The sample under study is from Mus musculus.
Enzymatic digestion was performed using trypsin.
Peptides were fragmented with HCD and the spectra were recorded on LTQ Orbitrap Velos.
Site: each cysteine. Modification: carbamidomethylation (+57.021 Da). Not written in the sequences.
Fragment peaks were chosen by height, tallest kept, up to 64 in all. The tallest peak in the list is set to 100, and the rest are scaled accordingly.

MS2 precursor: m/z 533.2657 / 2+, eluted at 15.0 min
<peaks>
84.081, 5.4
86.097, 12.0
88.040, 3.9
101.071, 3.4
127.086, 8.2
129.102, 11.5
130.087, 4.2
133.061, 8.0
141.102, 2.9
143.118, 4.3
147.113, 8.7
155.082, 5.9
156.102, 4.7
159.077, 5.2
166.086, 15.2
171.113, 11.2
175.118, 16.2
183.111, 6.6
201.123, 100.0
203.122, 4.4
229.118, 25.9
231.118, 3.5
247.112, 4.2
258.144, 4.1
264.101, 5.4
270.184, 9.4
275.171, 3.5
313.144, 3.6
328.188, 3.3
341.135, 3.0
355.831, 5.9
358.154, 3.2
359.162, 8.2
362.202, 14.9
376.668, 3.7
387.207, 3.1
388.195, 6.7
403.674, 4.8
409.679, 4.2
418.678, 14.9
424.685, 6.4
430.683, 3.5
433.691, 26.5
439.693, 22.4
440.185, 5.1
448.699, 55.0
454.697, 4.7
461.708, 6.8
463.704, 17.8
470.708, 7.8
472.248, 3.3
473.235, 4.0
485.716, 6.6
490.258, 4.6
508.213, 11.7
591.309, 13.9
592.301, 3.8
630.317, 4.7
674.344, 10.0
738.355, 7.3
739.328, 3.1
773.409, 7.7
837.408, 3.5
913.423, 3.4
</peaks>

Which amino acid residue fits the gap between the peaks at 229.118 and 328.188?
A gap of 99.070 fits valine (V), residue mass 99.068.

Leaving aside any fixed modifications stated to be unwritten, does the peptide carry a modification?
Yep: oxidation on M4.

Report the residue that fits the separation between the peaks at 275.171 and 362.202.
The gap equals 87.031 and corresponds to serine (S), which has a residue mass of 87.032.

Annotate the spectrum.
y1 at 147.113, y2 at 275.171, y3 at 362.202, y4 at 490.258, y5 at 591.309, y7 at 837.408, b2 at 229.118, b3 at 328.188, y1-H2O at 129.102, y1-NH3 at 130.087, y2-NH3 at 258.144, y4-H2O at 472.248, y4-NH3 at 473.235, y6-CH4SO at 674.344, y7-CH4SO at 773.409, a1 at 88.040, a2 at 201.123, immonium K-NH3 at 84.081, immonium L/I at 86.097, immonium Q at 101.071

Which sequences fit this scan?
{"DIVM[Oxidation]TQSQK": "high, 99%"}